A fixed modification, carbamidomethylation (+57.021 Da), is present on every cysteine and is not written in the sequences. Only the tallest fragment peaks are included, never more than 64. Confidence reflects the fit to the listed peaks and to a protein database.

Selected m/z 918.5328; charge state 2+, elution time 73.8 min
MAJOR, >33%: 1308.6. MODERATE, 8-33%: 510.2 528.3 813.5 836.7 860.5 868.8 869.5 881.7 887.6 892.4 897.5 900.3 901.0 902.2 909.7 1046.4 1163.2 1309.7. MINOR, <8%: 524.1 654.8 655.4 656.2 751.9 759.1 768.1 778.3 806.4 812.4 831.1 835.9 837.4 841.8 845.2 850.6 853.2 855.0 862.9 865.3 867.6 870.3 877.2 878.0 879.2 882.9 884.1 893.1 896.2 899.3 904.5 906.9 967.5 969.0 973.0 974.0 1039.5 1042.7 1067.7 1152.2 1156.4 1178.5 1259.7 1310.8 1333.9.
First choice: TVTLIPGDGIGPLVTGAVR
How sure: 90%
Modified residues: none | Formula: C82H142N22O25 | Monoisotopic mass: 1835.0516 Da | Share of listed intensity explained: 35% | Backbone bonds with an ion: 5 of 18
What each peak is:
| m/z | ion |
|---|---|
| 510.2 | b5-H2O |
| 528.3 | b5 |
| 812.4 | y8 |
| 869.5 | y9 |
| 870.3 | y9 isotope |
| 909.7 | prec-H2O^2+ |
| 967.5 | b10 |
| 1039.5 | y11 |
| 1308.6 | y14 |
| 1309.7 | y14 isotope |
| 1333.9 | b14 |

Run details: Only two runs are present: one labelled as a control and one labelled 'PDSSalt', probably a salt treatment or a different sample type. Digested with trypsin. MS2 fragmentation method: CID. Fragments were measured at unit resolution, so match them within 0.5 m/z.